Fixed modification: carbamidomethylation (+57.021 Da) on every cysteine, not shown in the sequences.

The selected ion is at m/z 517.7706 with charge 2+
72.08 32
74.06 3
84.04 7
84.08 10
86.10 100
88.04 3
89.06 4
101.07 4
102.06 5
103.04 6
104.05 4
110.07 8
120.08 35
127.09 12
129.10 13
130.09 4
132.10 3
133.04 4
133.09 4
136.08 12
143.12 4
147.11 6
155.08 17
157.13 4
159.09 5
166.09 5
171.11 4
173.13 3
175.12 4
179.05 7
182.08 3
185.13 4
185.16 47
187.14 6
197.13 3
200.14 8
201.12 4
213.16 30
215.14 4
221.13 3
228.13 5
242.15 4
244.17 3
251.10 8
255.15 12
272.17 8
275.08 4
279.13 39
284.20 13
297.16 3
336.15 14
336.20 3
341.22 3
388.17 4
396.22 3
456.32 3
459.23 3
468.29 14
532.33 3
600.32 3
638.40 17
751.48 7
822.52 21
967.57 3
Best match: IVLNCVGPY
Conf.: very high, 98%
PTMs: only the fixed ones
Theoretical neutral mass: 1033.5267 Da
Intensity explained: 52%
Residues the ladder does not order: I1-V2, L3-C5
What each peak is: 182.08 y(1); 279.13 y(2); 336.15 y(3); 213.16 b(2); 600.32 b(5); 185.16 a(2); 127.09 int GP-CO; 155.08 int GP; 200.14 int LN-CO; 228.13 int LN; 275.08 int NC; 388.17 int LNC; 72.08 V immonium; 86.10 L/I immonium; 133.04 C(cam) immonium; 136.08 Y immonium

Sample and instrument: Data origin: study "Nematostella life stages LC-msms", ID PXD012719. The analysed material came from Nematostella vectensis. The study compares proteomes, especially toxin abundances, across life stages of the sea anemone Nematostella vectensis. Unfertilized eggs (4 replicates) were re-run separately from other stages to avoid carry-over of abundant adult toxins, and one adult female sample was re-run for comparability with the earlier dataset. Proteins were subjected to digestion with trypsin. MS instrument: Q Exactive. Processing: isotope clusters collapsed and converted to charge 1; other peaks left as measured.